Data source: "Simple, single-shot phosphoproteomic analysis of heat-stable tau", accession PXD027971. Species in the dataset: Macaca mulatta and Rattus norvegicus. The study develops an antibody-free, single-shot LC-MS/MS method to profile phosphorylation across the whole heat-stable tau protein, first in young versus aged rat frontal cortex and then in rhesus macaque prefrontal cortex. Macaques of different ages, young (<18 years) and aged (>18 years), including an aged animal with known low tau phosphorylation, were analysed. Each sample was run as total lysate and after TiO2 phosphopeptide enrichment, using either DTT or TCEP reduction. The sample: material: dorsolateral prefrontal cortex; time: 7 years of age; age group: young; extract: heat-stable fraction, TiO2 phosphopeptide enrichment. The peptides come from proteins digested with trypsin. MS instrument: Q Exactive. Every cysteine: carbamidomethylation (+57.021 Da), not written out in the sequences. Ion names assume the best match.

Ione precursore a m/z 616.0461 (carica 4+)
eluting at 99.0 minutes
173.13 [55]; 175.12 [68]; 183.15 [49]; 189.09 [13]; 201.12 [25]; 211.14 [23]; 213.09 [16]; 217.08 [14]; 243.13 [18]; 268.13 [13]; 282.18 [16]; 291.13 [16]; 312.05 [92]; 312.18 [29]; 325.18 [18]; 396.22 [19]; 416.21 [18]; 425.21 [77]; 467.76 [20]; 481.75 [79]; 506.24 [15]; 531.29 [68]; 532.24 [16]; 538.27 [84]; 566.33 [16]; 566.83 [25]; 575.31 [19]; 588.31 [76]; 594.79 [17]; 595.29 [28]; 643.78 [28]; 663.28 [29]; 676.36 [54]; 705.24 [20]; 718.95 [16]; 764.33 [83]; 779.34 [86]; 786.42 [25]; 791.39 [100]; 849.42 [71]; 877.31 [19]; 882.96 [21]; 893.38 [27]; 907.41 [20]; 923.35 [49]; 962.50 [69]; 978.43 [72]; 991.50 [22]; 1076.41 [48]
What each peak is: 175.12 is y1 | 183.15 is internal-PL-CO | 211.14 is internal-PL | 282.18 is internal-PLA | 312.18 is y2 | 325.18 is internal-NPL | 396.22 is internal-NPLA | 416.21 is b8-H2O++ | 425.21 is b8++ | 481.75 is b9++ | 506.24 is b4-NH3 | 531.29 is b10++ | 538.27 is y4 | 588.31 is b11++ | 594.79 is y11-H3PO4++ | 643.78 is y11++ | 779.34 is y7-H3PO4 | 849.42 is b8 | 877.31 is y7 | 907.41 is y8-H3PO4 | 962.50 is b9 | 978.43 is y9-H3PO4 | 1076.41 is y9
Leading candidate: KEHQPASALVNPLAQGDS[Phospho]PEHR, probability 0.90
PTMs: phosphorylation on S18 | Formula: C101H162N33O37P | Calculated monoisotopic mass: 2460.1547 Da | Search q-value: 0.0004 | Observed mass: 2460.155 Da